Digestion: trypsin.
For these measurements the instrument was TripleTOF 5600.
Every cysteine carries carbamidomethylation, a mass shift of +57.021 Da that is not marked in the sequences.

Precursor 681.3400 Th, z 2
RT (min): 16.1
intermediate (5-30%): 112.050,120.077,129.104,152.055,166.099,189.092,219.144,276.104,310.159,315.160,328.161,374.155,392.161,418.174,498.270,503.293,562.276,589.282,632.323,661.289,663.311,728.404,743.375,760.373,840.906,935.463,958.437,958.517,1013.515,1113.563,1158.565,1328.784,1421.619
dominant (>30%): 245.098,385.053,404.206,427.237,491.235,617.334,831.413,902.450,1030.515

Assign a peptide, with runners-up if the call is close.
AIM[Oxidation]QAAQEVAEGK (prob. 99%)

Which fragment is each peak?
y3-18	315.160
y4	404.206
int(M[Oxidation]QAA)	418.174
y11(2+)	589.282
y6	632.323
y7	760.373
y8	831.413
y9	902.450
y10	1030.515
b11	1158.565

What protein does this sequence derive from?
Fumarate hydratase 1, mitochondrial (FUM1, P93033), residues 101 to 113; the same sequence is also encoded elsewhere (other genes: 2).

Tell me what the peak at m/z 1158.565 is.
The peak at m/z 1158.565 is assigned to b11, which represents the first 11 residues (AIMQAAQEVAE), charge 1+.